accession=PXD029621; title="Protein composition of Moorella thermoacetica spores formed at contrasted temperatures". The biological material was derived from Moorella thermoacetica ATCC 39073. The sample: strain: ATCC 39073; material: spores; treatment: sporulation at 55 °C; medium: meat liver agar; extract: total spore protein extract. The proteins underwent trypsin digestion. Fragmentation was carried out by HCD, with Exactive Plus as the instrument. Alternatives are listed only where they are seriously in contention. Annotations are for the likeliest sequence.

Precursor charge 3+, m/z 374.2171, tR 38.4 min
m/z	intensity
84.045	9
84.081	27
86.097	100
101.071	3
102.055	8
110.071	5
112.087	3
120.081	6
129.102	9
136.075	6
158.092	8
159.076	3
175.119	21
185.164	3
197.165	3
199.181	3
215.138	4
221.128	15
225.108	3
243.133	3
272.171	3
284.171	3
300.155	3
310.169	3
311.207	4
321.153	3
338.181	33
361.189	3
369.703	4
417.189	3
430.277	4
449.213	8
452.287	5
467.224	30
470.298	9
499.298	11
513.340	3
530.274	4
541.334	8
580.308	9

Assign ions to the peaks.
175.119 is y1; 338.181 is y2; 467.224 is y3; 580.308 is y4; 470.298 is b4; 541.334 is b5; 158.092 is y1-NH3; 321.153 is y2-NH3; 449.213 is y3-H2O; 225.108 is y3-H2O++; 452.287 is b4-H2O; 513.340 is a5; 215.138 is internal LE-CO; 243.133 is internal LE; 300.155 is internal LDA; 84.045 is immonium E-H2O; 84.081 is immonium K-NH3; 86.097 is immonium L/I; 102.055 is immonium E; 112.087 is immonium R-NH3; 136.075 is immonium Y

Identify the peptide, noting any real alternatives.
KILDALEYR
Estimated confidence: 99%
Close rivals: none

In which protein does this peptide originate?
Carbon monoxide dehydrogenase/acetyl-CoA synthase subunit beta (P27989), residues 644 to 652; number of other genes with the same peptide: 1.

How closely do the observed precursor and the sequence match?
Error +0.6 ppm vs. calculated m/z 374.2169.